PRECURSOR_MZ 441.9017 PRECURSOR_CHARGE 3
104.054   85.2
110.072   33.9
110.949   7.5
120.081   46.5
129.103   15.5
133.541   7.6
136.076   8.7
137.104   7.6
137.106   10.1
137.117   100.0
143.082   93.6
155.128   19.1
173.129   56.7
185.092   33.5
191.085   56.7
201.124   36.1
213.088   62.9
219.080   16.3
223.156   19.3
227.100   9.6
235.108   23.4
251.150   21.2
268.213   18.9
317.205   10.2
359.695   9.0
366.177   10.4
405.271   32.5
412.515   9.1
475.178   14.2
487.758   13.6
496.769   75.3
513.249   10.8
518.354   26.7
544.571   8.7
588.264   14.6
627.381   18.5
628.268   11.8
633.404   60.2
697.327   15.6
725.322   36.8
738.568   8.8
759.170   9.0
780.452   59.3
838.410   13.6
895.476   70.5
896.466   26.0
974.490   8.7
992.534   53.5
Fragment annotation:
104.054,imm. M
110.072,imm. H
120.081,imm. F
137.117,y1-H2O+
155.128,y1+
173.129,a2+
185.092,internal-PD-CO
191.085,internal-SM-CO
201.124,b2+
213.088,internal-PD
219.080,internal-SM
223.156,internal-LH-CO
251.150,internal-LH
268.213,y2+
366.177,internal-DLH
405.271,y3+
487.758,y8-H2O++
496.769,y8++
513.249,internal-FDLH
518.354,y4+
588.264,internal-PDFDL
725.322,internal-PDFDLH
780.452,y6+
895.476,y7+
992.534,y8+
Match: ISMPDFDLHLK(+8.01)
Probability correct: 99%
PTMs: a heavy SILAC label on K11; Theoretical neutral mass: 1322.6784 Da; Explained intensity: 71%; Cleavages seen: 8 of 10; Protein's organism: Homo sapiens; Precursor neutral mass: 1322.683 Da

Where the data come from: This sample is of Homo sapiens origin. Gastric cancer cell lysates mixed with a heavy SILAC-labelled reference proteome, digested, peptides fractionated, and fractions analysed by LC-MS/MS on a Q Exactive. Sample conditions: strain: SNU-16; material: cells; health: stomach cancer; fraction: fraction 6. Proteins were digested with trypsin. The instrument in this experiment was Q Exactive; ions were fragmented by HCD.